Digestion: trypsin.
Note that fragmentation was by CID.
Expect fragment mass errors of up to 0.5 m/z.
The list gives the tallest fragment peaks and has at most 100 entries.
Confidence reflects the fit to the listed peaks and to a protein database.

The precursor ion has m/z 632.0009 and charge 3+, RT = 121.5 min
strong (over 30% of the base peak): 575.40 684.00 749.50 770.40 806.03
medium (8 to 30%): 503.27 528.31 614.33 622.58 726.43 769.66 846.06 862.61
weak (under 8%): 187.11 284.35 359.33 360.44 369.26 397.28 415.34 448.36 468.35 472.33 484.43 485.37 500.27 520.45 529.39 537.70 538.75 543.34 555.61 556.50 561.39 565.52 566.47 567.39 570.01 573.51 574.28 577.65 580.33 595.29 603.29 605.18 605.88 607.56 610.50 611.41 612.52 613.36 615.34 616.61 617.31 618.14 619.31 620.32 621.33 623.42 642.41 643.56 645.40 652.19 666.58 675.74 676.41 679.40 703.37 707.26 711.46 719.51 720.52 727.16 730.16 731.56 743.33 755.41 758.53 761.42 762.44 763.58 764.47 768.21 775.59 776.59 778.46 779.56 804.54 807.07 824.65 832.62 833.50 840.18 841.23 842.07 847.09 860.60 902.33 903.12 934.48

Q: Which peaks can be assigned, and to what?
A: {"684.00": "y(12)^2", "749.50": "y(13)^2", "806.03": "y(14)^2", "862.61": "y(15)^2", "575.40": "y(15)^3", "397.28": "b(4)", "528.31": "b(5)", "846.06": "b(15)^2"}

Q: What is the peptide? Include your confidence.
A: GILLMDPDNQIHVFPGK (high, 99%)

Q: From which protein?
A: ER membrane protein complex subunit 1 (CGI_10002987, K1RUM2), residues 623 to 639; the same sequence is also encoded elsewhere (other genes: 4).

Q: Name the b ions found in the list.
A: b4, b5 and b15.